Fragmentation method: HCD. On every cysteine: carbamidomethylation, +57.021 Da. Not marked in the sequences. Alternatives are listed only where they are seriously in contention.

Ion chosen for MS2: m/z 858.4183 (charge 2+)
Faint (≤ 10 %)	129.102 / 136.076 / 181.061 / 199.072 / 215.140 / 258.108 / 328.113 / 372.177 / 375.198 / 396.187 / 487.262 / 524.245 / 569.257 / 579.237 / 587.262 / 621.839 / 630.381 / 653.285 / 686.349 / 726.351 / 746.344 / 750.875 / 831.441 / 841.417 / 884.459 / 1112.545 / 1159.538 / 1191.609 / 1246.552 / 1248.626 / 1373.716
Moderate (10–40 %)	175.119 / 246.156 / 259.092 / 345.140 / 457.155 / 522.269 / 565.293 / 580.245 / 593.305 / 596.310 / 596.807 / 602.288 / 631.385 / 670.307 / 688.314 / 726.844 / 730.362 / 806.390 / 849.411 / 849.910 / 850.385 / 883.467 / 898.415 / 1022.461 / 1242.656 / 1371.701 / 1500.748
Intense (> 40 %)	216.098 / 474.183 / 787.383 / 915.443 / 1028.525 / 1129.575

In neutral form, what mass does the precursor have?
1714.822 Da, calculated as (m/z − 1.00728) × 2.

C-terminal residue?
R, arginine.

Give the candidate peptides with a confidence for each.
1. SQEEITLQGHAFEAR (confident)

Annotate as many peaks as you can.
y_1 = 175.119 | y_2 = 246.156 | y_3 = 375.198 | y_4 = 522.269 | y_5 = 593.305 | y_6 = 730.362 | y_7 = 787.383 | y_8 = 915.443 | y_9 = 1028.525 | y_10 = 1129.575 | y_10++ = 565.293 | y_11 = 1242.656 | y_11++ = 621.839 | y_12 = 1371.701 | y_12++ = 686.349 | y_13 = 1500.748 | y_13++ = 750.875 | b_2 = 216.098 | b_3 = 345.140 | b_4 = 474.183 | b_5 = 587.262 | b_6 = 688.314 | y_8-NH3 = 898.415 | y_10-NH3 = 1112.545 | y_14-NH3++ = 806.390 | b_2-NH3 = 199.072 | b_3-NH3 = 328.113 | b_4-NH3 = 457.155 | b_5-H2O = 569.257 | b_6-H2O = 670.307 | b_13-H2O++ = 726.844 | p-H2O++ = 849.411 | p-NH3++ = 849.910 | internal-IT = 215.140 | internal-QE = 258.108 | internal-EE = 259.092 | internal-EEI = 372.177

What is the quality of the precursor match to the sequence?
Compared with the calculated m/z (858.4210), the error amounts to -3.2 ppm.

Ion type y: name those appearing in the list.
y1, y2, y3, y4, y5, y6, y7, y8, y9, y10, y11, y12 and y13.